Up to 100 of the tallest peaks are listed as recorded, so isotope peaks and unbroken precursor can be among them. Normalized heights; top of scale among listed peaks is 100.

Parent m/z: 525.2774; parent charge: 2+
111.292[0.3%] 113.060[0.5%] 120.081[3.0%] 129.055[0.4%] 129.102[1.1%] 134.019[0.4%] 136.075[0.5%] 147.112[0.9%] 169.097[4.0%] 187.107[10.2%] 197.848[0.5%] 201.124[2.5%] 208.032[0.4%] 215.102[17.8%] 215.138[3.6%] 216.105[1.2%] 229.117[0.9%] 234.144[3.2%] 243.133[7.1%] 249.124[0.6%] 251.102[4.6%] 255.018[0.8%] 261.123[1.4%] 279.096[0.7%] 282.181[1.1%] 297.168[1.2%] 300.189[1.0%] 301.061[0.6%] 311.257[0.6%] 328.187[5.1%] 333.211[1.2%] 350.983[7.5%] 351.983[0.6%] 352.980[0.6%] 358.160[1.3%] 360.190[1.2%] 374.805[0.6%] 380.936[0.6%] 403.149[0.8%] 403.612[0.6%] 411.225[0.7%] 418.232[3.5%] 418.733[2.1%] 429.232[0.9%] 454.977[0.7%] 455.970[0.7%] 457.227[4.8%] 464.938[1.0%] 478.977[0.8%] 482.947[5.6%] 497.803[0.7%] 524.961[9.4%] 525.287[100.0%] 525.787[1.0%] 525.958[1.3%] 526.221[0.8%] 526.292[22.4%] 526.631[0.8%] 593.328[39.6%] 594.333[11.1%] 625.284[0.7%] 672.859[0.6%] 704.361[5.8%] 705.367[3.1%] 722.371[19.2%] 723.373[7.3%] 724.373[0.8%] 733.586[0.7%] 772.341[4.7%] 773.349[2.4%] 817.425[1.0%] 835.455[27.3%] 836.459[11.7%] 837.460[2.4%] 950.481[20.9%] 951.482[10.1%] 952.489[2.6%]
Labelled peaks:
147.11 y1 +K
234.14 y2 +S
333.21 y3 +V
593.33 y5 +PY
297.17 y5 2+
722.37 y6 +E
835.46 y7 +I
418.23 y7 2+
950.48 y8 +D
215.10 b2 +VD
328.19 b3 +I
457.23 b4 +E
129.10 y1-H2O
704.36 y6-H2O
187.11 a2
300.19 a3
429.23 a4
201.12 int. DI-CO
215.14 int. IE-CO
229.12 int. DI
243.13 int. IE
261.12 int. PY
358.16 int. DIE
360.19 int. PYV
136.08 immonium Y
216.11 b2 iso1
418.73 y7 2+ iso1
594.33 y5 iso1
705.37 y6-H2O iso1
723.37 y6 iso1
724.37 y6 iso2
836.46 y7 iso1
837.46 y7 iso2
951.48 y8 iso1
952.49 y8 iso2
Rank 1: VDIEPYVSK 0.99
Modifications: none
Cleavages seen: 7 of 8
Precursor neutral mass: 1048.540 Da
Stretches of unproven order: P5-Y6

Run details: organism=Homo sapiens. Ions fragmented via HCD.